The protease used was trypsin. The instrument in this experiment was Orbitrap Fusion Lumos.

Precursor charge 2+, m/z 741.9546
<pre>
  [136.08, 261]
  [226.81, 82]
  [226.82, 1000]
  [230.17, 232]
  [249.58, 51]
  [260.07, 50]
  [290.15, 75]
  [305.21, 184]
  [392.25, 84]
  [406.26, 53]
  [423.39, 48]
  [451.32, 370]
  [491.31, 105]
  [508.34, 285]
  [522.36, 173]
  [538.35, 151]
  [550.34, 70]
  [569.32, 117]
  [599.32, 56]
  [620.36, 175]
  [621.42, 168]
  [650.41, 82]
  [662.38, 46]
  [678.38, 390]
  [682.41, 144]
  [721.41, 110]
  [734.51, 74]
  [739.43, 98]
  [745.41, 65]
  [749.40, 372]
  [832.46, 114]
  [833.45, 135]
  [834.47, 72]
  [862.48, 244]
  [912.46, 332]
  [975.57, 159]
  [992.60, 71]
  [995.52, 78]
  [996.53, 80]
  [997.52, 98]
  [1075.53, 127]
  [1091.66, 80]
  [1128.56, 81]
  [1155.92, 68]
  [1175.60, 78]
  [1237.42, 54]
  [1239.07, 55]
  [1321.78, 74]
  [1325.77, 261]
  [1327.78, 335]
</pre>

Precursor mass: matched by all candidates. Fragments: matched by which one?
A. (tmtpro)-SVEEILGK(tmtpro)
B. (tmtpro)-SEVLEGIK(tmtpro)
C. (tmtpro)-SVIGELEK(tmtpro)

A

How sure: very strong
Peak assignments: 305.21 = whole tag; 392.25 = b1; 451.32 = y1; 491.31 = b2; 508.34 = y2; 620.36 = b3; 621.42 = y3; 721.41 = a4; 734.51 = y4; 749.40 = b4; 862.48 = b5; 975.57 = b6; 1091.66 = y7
Looks chimeric with: (tmtpro)-MLEPGYMIDQGGSSK(tmtpro), 3+, precursor 741.05. Ions: 538.35 = y2; 678.38 = b3; 682.41 = y4; 739.43 = y5; 832.46 = b5; 995.52 = b6